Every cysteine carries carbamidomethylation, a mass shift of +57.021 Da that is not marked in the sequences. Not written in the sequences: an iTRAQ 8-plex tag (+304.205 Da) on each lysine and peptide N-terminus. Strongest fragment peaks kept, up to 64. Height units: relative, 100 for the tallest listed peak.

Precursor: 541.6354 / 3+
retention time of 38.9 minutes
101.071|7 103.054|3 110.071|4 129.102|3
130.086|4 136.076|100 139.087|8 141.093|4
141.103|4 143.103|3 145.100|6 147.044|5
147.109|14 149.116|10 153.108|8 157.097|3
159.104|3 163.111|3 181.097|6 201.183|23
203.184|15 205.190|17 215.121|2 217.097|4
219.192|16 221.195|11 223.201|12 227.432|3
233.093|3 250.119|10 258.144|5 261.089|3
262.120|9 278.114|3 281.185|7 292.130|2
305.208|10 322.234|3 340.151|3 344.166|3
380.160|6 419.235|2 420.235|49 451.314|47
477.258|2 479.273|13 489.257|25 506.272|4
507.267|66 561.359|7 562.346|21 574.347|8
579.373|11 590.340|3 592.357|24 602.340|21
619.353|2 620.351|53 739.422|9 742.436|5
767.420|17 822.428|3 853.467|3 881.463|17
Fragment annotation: y1 at 451.314, y2 at 579.373, y3 at 742.436, y7^2+ at 602.340, b1 at 420.235, b2 at 507.267, b3 at 620.351, b4 at 767.420, b5 at 881.463, y2-18 at 561.359, y2-17 at 562.346, b2-18 at 489.257, a2 at 479.273, a3 at 592.357, a4 at 739.422, a5 at 853.467, internal NY-28 at 250.119, internal NY at 278.114, internal YQ at 292.130, immonium Q at 101.071, immonium Y at 136.076, cleaved tag at 305.208
Top hit: DSLFNYQK 0.99
PTMs: only the fixed ones
Elemental formula: C60[13C]14H115N17[15N]2O21
Mass error: -5.0 ppm
Explained intensity: 67%
Observed mass: 1621.884 Da

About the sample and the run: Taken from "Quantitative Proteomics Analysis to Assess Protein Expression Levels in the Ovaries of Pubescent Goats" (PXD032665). The sample was sourced from Capra hircus. Sample details: strain: Anhui white goat; material: ovary; itraq mix: prepubertal and pubertal ovaries. The protease here was trypsin. Instrument: Q Exactive HF.